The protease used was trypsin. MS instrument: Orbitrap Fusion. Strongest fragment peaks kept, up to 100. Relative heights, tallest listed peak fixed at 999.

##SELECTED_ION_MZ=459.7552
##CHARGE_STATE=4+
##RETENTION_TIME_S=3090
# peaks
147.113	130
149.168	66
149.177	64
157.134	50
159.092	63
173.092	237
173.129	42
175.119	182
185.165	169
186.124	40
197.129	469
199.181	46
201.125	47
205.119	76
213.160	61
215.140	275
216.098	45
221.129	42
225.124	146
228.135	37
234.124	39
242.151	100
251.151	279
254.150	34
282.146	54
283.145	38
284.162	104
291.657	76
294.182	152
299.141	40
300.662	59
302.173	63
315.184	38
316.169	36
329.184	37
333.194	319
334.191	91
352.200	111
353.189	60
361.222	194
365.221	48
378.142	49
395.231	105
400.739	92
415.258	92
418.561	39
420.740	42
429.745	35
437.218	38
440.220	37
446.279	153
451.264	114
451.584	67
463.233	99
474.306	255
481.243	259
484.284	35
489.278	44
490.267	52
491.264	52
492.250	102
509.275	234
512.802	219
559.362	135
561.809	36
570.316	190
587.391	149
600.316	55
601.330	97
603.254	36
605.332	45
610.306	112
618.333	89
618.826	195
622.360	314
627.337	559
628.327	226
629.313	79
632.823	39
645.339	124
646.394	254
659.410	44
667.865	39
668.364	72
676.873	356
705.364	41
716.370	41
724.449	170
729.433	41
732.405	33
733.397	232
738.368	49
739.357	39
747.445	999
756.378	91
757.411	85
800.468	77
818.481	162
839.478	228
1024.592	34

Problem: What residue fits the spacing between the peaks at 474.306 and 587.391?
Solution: The gap equals 113.085 and corresponds to leucine or isoleucine (L/I), which has a residue mass of 113.084.

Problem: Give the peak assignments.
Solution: 175.119 y1, 361.222 y3, 474.306 y4, 587.391 y5, 724.449 y6, 839.478 y7, 1024.592 y9, 512.802 y9²⁺, 570.316 y10²⁺, 627.337 y11²⁺, 418.561 y11³⁺, 676.873 y12²⁺, 451.584 y12³⁺, 489.278 y13³⁺, 484.284 b5, 618.333 y11-H2O²⁺, 618.826 y11-NH3²⁺, 667.865 y12-H2O²⁺, 668.364 y12-NH3²⁺, 225.124 b2-H2O, 282.146 b3-H2O, 490.267 b10-H2O²⁺, 215.140 a2, 242.151 internal IGA

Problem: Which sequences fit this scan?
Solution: EIGAIVNDGKDHLISVR - confident
Probable second peptide in the scan: LHTEFQLNTFK/3 at m/z 459.91, with 147.113 y1, 251.151 b2, 294.182 y2, 352.200 b3, 395.231 y3, 481.243 b4, 509.275 y4, 622.360 y5